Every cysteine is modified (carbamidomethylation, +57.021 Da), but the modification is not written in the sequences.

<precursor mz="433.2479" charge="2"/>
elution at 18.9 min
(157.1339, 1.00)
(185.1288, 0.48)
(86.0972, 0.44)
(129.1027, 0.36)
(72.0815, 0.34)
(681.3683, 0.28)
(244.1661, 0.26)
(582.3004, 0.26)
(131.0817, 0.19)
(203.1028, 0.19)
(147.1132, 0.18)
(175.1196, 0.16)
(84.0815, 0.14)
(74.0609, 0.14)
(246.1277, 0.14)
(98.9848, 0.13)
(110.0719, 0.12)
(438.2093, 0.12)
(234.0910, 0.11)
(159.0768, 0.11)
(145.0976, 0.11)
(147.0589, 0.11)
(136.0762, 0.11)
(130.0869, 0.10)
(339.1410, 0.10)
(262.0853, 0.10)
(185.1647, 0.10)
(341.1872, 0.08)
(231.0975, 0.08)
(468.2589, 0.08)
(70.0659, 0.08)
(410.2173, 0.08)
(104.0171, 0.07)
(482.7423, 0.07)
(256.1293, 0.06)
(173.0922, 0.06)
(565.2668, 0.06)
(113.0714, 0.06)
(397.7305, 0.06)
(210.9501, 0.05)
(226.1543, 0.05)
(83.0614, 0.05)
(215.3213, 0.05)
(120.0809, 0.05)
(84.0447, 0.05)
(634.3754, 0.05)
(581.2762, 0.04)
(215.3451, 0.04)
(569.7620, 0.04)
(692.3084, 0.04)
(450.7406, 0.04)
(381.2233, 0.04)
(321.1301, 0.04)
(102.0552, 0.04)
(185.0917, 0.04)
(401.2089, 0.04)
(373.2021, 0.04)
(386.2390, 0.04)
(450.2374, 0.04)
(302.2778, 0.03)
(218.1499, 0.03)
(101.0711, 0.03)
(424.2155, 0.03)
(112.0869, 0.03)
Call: ALVNSHPK
Probability: 99%
Modifications: none
Chemical formula: C38H64N12O11
Precursor error: -0.6 ppm
Explained intensity: 60%
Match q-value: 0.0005
Protein: Similar to ribosomal protein S29 (Esi_0134_0071, D7FJK2)
Location: 47-54
Protein's organism: Ectocarpus siliculosus
Neutral mass: 864.481 Da
Order not shown by the fragments: none
Ion assignments:
(157.1339, 1.00) a2
(185.1288, 0.48) b2
(86.0972, 0.44) L/I immonium
(129.1027, 0.36) y1-18
(72.0815, 0.34) V immonium
(681.3683, 0.28) y6
(244.1661, 0.26) y2
(582.3004, 0.26) y5
(131.0817, 0.19) unknown
(203.1028, 0.19) unknown
(147.1132, 0.18) y1
(175.1196, 0.16) unknown
(84.0815, 0.14) K-17 immonium
(74.0609, 0.14) unknown
(246.1277, 0.14) unknown
(98.9848, 0.13) unknown
(110.0719, 0.12) H immonium
(438.2093, 0.12) int. VNSH
(234.0910, 0.11) unknown
(159.0768, 0.11) unknown
(145.0976, 0.11) unknown
(147.0589, 0.11) unknown
(136.0762, 0.11) unknown
(130.0869, 0.10) y1-17
(339.1410, 0.10) int. NSH
(262.0853, 0.10) unknown
(185.1647, 0.10) unknown
(341.1872, 0.08) y6^2+
(231.0975, 0.08) unknown
(468.2589, 0.08) y4
(70.0659, 0.08) P immonium
(410.2173, 0.08) unknown
(104.0171, 0.07) unknown
(482.7423, 0.07) unknown
(256.1293, 0.06) unknown
(173.0922, 0.06) unknown
(565.2668, 0.06) unknown
(113.0714, 0.06) unknown
(397.7305, 0.06) y7^2+
(210.9501, 0.05) unknown
(226.1543, 0.05) y2-18
(83.0614, 0.05) unknown
(215.3213, 0.05) unknown
(120.0809, 0.05) unknown
(84.0447, 0.05) unknown
(634.3754, 0.05) unknown
(581.2762, 0.04) unknown
(215.3451, 0.04) unknown
(569.7620, 0.04) unknown
(692.3084, 0.04) unknown
(450.7406, 0.04) unknown
(381.2233, 0.04) y3
(321.1301, 0.04) int. NSH-18
(102.0552, 0.04) unknown
(185.0917, 0.04) unknown
(401.2089, 0.04) unknown
(373.2021, 0.04) unknown
(386.2390, 0.04) unknown
(450.2374, 0.04) unknown
(302.2778, 0.03) unknown
(218.1499, 0.03) unknown
(101.0711, 0.03) unknown
(424.2155, 0.03) unknown
(112.0869, 0.03) unknown

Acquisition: Sample: Ectocarpus siliculosus. Sample conditions: strain: Ec32; material: histones from isolated nuclei; extract: acid-extracted histones, SDS-PAGE gel band, protease digest. The digest was prepared with trypsin. Acquisition details: instrument Q Exactive HF-X, fragmentation HCD.